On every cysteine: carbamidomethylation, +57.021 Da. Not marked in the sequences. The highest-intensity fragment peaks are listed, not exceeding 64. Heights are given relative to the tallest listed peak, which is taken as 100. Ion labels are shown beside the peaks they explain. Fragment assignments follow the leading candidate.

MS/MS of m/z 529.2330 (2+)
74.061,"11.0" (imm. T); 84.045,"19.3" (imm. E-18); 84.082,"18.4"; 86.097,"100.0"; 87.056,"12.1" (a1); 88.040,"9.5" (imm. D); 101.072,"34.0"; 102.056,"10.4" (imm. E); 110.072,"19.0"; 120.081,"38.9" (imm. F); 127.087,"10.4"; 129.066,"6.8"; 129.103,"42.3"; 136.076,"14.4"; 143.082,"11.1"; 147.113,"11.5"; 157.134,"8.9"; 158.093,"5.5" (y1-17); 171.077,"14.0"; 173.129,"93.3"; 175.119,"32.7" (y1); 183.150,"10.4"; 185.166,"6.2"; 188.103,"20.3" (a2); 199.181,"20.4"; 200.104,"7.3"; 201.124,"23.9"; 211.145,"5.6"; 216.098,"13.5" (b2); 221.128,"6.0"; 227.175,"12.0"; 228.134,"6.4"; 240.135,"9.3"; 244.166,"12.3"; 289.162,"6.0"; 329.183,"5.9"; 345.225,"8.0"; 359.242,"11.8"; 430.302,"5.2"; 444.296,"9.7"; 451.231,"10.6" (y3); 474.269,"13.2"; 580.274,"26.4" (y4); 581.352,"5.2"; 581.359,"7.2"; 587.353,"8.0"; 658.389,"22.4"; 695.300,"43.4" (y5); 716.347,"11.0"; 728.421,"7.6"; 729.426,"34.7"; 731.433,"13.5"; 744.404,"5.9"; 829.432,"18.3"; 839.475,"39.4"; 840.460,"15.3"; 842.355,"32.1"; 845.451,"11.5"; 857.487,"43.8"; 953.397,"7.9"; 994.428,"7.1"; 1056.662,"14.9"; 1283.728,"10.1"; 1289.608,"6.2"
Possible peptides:
* NTFDEFER (secure, 99%)
Chemical formula: C46H64N12O17
Monoisotopic mass: 1056.4512 Da
Matched intensity: 22%
Bonds covered: 5 of 7
Protein match: Probable endonuclease 4 (nfo, A0A330GMC3)
Species: Enterobacter cloacae

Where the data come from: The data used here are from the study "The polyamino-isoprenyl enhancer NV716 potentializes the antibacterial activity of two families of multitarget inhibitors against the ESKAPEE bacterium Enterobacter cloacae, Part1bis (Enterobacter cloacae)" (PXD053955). Derived from Enterobacter cloacae. Conditions of this sample: strain: ATCC 23355; material: cell lysate; extract: streptavidin enrichment of click-labelled proteins. Peptides were produced with trypsin as the protease. Spectra were acquired on Q Exactive Plus. Where isotope peaks gave a fragment's charge, it was converted to its singly charged m/z.